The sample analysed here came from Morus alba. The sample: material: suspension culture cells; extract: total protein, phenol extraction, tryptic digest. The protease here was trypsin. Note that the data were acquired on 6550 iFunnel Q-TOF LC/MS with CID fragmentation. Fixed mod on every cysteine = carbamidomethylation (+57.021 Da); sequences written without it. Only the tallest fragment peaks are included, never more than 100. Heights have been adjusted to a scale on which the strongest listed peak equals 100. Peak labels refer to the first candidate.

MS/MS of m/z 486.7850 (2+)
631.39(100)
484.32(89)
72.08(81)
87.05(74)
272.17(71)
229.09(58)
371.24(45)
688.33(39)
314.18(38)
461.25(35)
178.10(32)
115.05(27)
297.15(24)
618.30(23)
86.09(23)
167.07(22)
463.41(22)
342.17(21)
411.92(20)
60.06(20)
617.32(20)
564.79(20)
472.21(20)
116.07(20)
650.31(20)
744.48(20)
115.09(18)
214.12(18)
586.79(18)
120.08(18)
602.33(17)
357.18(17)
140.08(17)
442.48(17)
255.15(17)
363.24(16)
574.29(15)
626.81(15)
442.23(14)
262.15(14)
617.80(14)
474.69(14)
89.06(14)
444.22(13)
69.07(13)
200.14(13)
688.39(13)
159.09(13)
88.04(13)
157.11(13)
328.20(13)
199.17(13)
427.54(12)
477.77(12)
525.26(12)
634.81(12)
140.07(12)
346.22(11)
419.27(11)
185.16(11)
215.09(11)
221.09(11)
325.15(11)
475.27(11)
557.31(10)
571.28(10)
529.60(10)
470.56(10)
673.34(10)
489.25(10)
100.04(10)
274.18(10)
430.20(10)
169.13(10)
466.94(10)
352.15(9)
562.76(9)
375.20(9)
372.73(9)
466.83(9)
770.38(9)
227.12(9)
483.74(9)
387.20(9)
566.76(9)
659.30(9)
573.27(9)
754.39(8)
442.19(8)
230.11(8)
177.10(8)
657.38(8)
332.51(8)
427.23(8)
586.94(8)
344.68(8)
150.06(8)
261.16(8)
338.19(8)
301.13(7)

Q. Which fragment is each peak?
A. 72.08 -> imm. V, 86.09 -> imm. L/I, 87.05 -> a2, 115.05 -> b2, 120.08 -> imm. F, 229.09 -> b3, 255.15 -> y2-NH3, 272.17 -> y2, 325.15 -> b4-NH3, 342.17 -> b4, 371.24 -> y3, 375.20 -> int(NLF), 461.25 -> a5, 472.21 -> b5-NH3, 477.77 -> prec-H2O(2+), 484.32 -> y4, 489.25 -> b5, 602.33 -> b6, 631.39 -> y5, 744.48 -> y6

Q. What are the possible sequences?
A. GGNLFIVPR
Assignment confidence: 0.99

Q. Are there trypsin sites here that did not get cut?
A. None.

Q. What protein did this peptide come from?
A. 11S seed storage protein (L484_010853, W9SME0, Morus notabilis), residues 275 to 283.